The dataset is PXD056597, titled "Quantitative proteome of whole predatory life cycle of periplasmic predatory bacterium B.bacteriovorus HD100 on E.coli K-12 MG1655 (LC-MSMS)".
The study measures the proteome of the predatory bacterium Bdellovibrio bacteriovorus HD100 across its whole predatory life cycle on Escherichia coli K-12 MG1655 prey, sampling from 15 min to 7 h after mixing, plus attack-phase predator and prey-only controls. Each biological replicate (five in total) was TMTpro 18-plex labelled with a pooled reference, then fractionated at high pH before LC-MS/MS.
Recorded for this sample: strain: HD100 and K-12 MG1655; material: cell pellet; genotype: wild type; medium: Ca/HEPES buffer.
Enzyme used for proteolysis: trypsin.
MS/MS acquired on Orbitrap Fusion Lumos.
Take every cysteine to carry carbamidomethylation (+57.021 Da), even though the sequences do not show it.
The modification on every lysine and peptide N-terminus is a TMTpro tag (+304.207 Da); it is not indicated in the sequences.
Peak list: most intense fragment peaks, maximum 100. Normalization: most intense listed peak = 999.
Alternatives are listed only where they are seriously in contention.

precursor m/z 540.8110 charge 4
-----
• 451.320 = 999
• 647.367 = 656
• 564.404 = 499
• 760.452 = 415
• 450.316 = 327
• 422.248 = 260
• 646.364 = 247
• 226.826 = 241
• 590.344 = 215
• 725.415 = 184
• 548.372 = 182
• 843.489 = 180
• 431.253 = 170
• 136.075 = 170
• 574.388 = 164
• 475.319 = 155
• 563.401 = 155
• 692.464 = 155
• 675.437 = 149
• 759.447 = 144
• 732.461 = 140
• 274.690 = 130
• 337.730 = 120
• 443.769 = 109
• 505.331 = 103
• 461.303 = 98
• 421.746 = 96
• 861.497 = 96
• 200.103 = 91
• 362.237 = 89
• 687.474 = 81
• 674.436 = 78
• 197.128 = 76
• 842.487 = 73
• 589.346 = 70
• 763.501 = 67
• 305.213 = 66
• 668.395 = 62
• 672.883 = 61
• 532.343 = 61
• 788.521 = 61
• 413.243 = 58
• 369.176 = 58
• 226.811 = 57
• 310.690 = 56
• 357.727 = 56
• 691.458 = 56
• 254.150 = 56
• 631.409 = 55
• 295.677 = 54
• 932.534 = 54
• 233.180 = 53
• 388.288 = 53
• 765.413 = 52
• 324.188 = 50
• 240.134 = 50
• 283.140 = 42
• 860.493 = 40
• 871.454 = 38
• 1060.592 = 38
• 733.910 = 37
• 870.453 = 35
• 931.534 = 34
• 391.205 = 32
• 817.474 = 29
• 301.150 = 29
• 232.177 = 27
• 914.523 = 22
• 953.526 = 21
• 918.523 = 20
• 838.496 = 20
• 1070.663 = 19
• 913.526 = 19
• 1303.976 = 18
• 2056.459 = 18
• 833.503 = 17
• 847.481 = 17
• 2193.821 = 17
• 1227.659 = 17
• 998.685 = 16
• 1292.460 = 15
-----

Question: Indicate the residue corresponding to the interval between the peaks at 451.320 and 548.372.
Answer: The interval measures 97.052 and matches proline (P), residue mass 97.053.

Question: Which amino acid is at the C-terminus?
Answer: Lysine, i.e. K.

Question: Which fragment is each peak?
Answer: 451.32 -> y1; 548.37 -> y2; 136.08 -> imm(Y); 574.39 -> b3; 274.69 -> y2²⁺; 461.30 -> b2; 362.24 -> b1; 687.47 -> b4; 305.21 -> intact tag; 788.52 -> b5; 283.14 -> PAGG internal

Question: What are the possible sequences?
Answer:
1. GVIITPAGGYYTDPK, almost certain

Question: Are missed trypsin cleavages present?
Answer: Missed sites: 0.